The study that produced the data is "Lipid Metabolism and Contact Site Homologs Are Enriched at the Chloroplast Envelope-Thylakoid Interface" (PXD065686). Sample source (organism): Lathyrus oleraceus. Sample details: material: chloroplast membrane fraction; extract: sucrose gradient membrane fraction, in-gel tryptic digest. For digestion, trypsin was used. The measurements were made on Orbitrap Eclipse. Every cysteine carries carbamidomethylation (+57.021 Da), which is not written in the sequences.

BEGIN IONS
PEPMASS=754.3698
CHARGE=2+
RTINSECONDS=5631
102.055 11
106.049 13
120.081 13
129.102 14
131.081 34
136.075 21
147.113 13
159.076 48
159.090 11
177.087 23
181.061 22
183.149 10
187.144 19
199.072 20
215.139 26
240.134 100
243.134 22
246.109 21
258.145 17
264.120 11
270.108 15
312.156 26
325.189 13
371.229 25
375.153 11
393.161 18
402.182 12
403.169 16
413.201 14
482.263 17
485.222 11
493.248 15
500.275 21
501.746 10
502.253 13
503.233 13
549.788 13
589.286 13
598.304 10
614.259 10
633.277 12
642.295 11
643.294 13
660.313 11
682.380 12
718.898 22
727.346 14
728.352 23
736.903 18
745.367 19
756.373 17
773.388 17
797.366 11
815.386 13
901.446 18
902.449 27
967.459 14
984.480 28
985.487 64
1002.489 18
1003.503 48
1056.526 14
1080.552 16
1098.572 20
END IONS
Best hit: ASVLECIQTIESAS (very strong, 99%)
PTMs: only the fixed ones
Elemental formula: C62H106N16O25S
Monoisotopic mass: 1506.7236 Da
Error: +1.0 ppm
Share of listed intensity explained: 50%
Protein match: Uncharacterized protein (KIW84_071393, A0A9D4VKF0)
Position in protein: 320-333
Measured neutral mass: 1506.725 Da
Matched peaks: 102.055 -> E immonium, 106.049 -> y1+, 131.081 -> a2+, 159.076 -> b2+, 177.087 -> y2+, 187.144 -> int. TI-CO, 215.139 -> int. TI, 240.134 -> b3-H2O+, 243.134 -> int. LE, 246.109 -> y3-H2O+, 258.145 -> b3+, 264.120 -> y3+, 371.229 -> b4+, 375.153 -> y4-H2O+, 393.161 -> y4+, 402.182 -> int. CIQ, 482.263 -> b5-H2O+, 500.275 -> b5+, 503.233 -> int. CIQT, 589.286 -> y6-H2O+, 642.295 -> b6-H2O+, 660.313 -> b6+, 745.367 -> p-H2O++, 773.388 -> b7+, 901.446 -> b8+, 984.480 -> b9-H2O+, 1002.489 -> b9+, 1098.572 -> b10-NH3+